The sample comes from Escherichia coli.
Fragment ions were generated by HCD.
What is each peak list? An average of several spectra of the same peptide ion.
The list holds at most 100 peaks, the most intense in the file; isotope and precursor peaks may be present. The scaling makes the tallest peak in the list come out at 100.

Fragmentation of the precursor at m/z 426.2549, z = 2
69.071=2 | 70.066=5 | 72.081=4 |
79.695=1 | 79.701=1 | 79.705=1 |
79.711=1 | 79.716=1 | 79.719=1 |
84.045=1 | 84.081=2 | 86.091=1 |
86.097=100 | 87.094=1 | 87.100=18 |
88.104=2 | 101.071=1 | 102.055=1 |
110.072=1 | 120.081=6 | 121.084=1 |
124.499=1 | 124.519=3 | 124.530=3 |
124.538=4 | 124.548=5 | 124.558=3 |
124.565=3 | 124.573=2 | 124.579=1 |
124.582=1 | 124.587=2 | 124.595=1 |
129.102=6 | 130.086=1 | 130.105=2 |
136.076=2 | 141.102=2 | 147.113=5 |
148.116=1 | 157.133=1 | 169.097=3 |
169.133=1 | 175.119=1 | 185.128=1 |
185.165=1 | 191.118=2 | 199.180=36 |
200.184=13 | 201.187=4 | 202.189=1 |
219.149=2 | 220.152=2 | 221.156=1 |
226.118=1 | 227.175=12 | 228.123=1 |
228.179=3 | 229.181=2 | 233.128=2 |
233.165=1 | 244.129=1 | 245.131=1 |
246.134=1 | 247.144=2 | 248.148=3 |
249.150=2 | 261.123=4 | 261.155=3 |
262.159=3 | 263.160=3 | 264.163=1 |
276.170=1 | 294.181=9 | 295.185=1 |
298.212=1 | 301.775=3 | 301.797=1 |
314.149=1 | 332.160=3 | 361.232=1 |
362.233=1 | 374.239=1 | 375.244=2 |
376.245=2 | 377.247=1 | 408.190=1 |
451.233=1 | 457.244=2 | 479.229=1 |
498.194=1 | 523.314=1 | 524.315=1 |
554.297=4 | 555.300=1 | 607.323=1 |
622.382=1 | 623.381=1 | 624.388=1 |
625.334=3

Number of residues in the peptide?
7 residues long.

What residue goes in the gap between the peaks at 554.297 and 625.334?
For a gap of 71.037, the match is alanine (A), with residue mass 71.037.

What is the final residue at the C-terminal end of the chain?
The residue is lysine (K).

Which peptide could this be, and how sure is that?
- LLAPYFK (prob. 99%)

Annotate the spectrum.
70.066,immonium P
84.081,immonium K-NH3
86.097,immonium L/I
87.100,immonium L/I isotope
88.104,immonium L/I 2nd isotope
120.081,immonium F
121.084,immonium F isotope
129.102,y1-H2O
130.086,y1-NH3
130.105,y1-H2O isotope
136.076,immonium Y
141.102,internal AP-CO
147.113,y1
148.116,y1 isotope
157.133,internal LA-CO
169.097,internal AP
185.128,internal LA
199.180,a2
200.184,a2 isotope
201.187,a2 2nd isotope
202.189,a2 3rd isotope
227.175,b2
228.179,b2 isotope
233.128,internal PY-CO
261.123,internal PY
276.170,y2-H2O
294.181,y2
295.185,y2 isotope
298.212,b3
332.160,internal APY
408.190,internal PYF
457.244,y3
479.229,internal APYF
554.297,y4
555.300,y4 isotope
625.334,y5

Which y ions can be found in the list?
y1, y2, y3, y4 and y5.